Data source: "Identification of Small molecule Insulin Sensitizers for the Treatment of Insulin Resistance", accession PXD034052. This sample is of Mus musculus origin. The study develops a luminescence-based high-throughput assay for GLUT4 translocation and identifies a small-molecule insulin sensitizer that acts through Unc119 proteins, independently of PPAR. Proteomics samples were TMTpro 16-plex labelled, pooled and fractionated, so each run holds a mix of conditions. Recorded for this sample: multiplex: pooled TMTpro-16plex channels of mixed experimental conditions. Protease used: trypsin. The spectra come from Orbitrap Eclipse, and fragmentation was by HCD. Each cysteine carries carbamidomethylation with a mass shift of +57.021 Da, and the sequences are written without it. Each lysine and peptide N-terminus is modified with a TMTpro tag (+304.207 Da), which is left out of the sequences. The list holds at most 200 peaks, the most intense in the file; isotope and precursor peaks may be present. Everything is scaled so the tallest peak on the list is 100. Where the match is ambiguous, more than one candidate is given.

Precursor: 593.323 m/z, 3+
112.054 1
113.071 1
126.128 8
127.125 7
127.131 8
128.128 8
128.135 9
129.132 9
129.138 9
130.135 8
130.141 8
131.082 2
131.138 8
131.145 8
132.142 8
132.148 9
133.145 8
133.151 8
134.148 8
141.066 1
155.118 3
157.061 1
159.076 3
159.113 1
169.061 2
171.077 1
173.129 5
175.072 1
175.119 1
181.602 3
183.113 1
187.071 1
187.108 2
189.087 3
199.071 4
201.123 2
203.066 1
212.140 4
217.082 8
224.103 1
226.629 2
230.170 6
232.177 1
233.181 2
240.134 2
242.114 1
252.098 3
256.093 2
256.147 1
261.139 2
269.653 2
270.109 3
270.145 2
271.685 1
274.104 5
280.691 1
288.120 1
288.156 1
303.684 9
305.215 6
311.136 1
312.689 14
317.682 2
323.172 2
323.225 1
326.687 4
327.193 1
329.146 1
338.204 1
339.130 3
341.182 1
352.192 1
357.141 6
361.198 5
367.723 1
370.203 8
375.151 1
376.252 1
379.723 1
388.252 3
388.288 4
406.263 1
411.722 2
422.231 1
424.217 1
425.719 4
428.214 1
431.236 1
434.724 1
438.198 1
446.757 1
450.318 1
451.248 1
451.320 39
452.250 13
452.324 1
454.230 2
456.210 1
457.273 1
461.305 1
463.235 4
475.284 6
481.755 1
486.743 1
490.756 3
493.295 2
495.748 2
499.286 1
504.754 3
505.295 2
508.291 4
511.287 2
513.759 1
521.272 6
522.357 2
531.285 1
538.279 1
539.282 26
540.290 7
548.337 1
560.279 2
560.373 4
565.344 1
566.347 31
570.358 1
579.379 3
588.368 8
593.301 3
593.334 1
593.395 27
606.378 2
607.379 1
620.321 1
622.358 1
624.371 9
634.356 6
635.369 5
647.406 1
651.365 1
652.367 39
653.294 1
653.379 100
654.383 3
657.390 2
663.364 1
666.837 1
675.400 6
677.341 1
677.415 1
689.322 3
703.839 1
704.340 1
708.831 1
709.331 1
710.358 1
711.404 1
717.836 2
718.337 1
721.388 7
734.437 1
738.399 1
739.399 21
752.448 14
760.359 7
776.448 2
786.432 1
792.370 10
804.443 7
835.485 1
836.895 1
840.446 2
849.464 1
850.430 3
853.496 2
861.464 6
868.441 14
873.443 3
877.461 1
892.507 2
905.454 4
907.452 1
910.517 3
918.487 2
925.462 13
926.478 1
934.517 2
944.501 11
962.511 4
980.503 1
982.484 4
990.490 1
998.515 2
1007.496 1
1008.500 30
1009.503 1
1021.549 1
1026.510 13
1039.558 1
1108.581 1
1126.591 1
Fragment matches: 126.128: tag reporter, 127.125: tag reporter, 127.131: tag reporter, 128.128: tag reporter, 128.135: tag reporter, 129.132: tag reporter, 129.138: tag reporter, 130.135: tag reporter, 130.141: tag reporter, 131.082: GT-CO internal, 131.138: tag reporter, 131.145: tag reporter, 132.142: tag reporter, 132.148: tag reporter, 133.145: tag reporter, 133.151: tag reporter, 134.148: tag reporter, 141.066: GT-H2O internal, 159.076: GT internal, 159.113: VS-CO internal, 169.061: EG-H2O internal, 173.129: SI-CO internal, 175.072: SD-CO internal, 183.113: SI-H2O internal, 187.071: EG internal, 187.108: VS internal, 189.087: SE-CO internal, 199.071: SE-H2O internal, 201.123: SI internal, 203.066: SD internal, 217.082: SE internal, 256.093: SEG-H2O internal, 270.109: EGT-H2O internal, 270.145: SIS-H2O internal, 274.104: SEG internal, 288.120: EGT internal, 288.156: SIS internal, 305.215: cleaved tag, 327.193: y3++, 367.723: y4-H2O++, 375.151: SEGT internal, 446.757: y6-H2O++, 451.320: y1, 452.250: b1, 452.324: y1 iso1, 475.284: b2-CH4SO, 511.287: a2, 521.272: b2-H2O, 539.282: b2, 540.290: b2 iso1, 548.337: y2-H2O, 566.347: y2, 588.368: b3-CH4SO, 624.371: a3, 634.356: b3-H2O, 635.369: y3-H2O, 652.367: b3, 653.379: y3, 654.383: y3 iso1, 675.400: b4-CH4SO, 711.404: a4, 721.388: b4-H2O, 734.437: y4-H2O, 739.399: b4, 752.448: y4, 804.443: b5-CH4SO, 835.485: y5-H2O, 840.446: a5, 850.430: b5-H2O, 853.496: y5, 861.464: b6-CH4SO, 868.441: b5, 892.507: y6-H2O, 907.452: b6-H2O, 910.517: y6, 925.462: b6, 962.511: b7-CH4SO, 998.515: a7, 1008.500: b7-H2O, 1009.503: b7-H2O iso1, 1021.549: y7-H2O, 1026.510: b7, 1039.558: y7, 1108.581: y8-H2O, 1126.591: y8
Top candidate: M[Oxidation]SISEGTVSDK [high, 99%]
Monoisotopic mass: 1776.9425 Da | Bond coverage: 10 of 10 | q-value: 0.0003 | Source protein: Microtubule-associated protein 1B (Map1b, P14873) | Organism: Mus musculus | Precursor neutral mass: 1776.947 Da | Stretches of unproven order: none